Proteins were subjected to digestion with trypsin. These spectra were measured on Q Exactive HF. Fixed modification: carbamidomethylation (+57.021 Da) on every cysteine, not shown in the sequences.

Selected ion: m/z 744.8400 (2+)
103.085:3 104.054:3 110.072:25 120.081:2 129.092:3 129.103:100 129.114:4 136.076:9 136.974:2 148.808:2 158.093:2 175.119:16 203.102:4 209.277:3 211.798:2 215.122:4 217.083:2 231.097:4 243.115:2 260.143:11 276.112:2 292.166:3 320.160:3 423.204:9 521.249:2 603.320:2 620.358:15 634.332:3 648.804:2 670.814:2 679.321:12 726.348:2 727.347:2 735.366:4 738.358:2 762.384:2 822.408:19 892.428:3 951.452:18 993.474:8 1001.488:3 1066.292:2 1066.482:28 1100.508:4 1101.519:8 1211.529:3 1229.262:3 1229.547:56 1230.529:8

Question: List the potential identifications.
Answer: MKYDESDNAFIR
Probability: 99%

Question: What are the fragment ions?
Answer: 175.119 y1, 620.358 y5, 822.408 y7, 951.452 y8, 1066.482 y9, 1229.547 y10, 679.321 y11++, 260.143 b2, 423.204 b3, 158.093 y1-NH3, 603.320 y5-NH3, 1211.529 y10-H2O, 670.814 y11-NH3++, 243.115 b2-NH3, 217.083 int. ES, 292.166 int. KY, 104.054 M immonium, 120.081 F immonium, 129.114 R immonium, 136.076 Y immonium